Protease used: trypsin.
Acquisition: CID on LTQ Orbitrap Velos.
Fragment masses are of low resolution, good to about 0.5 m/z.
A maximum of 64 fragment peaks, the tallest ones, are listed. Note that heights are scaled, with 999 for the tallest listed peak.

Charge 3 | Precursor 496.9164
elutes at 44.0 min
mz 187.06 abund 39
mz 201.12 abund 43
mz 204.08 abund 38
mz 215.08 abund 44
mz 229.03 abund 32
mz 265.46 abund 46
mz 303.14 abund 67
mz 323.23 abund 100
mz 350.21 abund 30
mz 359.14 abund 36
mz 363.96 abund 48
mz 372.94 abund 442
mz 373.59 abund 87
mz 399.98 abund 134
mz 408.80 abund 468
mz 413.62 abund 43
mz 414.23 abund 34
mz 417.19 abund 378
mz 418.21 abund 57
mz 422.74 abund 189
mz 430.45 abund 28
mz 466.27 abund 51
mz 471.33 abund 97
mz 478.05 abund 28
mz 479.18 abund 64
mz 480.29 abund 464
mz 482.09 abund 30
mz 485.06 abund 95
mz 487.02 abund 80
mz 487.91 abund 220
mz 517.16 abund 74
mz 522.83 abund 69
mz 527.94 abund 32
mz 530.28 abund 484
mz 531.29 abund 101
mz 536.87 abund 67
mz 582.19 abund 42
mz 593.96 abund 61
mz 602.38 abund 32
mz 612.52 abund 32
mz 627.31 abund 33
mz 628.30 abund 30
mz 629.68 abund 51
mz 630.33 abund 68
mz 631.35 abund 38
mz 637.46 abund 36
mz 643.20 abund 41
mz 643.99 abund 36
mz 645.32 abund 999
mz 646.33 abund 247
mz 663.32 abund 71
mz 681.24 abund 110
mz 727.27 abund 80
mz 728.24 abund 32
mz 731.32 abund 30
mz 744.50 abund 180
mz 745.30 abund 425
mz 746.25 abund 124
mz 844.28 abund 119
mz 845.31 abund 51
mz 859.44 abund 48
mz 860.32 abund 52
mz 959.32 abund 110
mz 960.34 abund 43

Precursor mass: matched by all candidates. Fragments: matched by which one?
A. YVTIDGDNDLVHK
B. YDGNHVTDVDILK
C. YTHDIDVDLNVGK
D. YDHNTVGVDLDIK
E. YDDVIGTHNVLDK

The peptide is YTHDIDVDLNVGK (C).

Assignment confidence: firm
Fragment annotation: 204.08 -> y2, 303.14 -> y3, 417.19 -> y4, 530.28 -> y5, 645.32 -> y6, 323.23 -> y6++, 744.50 -> y7, 859.44 -> y8, 408.80 -> y11+++, 517.16 -> b4, 630.33 -> b5, 745.30 -> b6, 373.59 -> b6++, 844.28 -> b7, 422.74 -> b7++, 959.32 -> b8, 480.29 -> b8++, 536.87 -> b9++, 187.06 -> y2-NH3, 627.31 -> y6-H2O, 727.27 -> b6-H2O, 471.33 -> b8-H2O++, 418.21 -> y4 iso1, 531.29 -> y5 iso1, 646.33 -> y6 iso1, 728.24 -> b6-H2O iso1, 746.25 -> b6 iso1, 845.31 -> b7 iso1, 960.34 -> b8 iso1